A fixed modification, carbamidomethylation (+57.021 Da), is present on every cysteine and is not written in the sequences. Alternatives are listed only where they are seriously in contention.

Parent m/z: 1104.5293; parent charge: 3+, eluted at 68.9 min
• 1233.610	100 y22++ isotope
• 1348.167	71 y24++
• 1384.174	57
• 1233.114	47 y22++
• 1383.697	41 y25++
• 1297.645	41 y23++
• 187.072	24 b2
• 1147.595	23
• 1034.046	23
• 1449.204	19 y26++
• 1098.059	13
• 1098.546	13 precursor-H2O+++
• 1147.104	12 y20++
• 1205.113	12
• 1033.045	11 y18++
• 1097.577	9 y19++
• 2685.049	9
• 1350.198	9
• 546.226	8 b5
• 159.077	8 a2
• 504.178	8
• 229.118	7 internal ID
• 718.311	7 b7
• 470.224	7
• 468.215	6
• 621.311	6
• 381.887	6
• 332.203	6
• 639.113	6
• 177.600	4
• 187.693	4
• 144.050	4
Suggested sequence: GEIDMATEGDVELELETETSGPERPPEKPR, 0.90
Theoretical neutral mass: 3310.5511 Da | Precursor mass error: +4.5 ppm | Intensity explained: 67% | Backbone bonds with an ion: 9 of 29 | Order not fixed by the main ion series: G1-E2, I3-D4, G9-D10, L13-R30

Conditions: The sample was taken from Homo sapiens. The peptide ions were fragmented by HCD.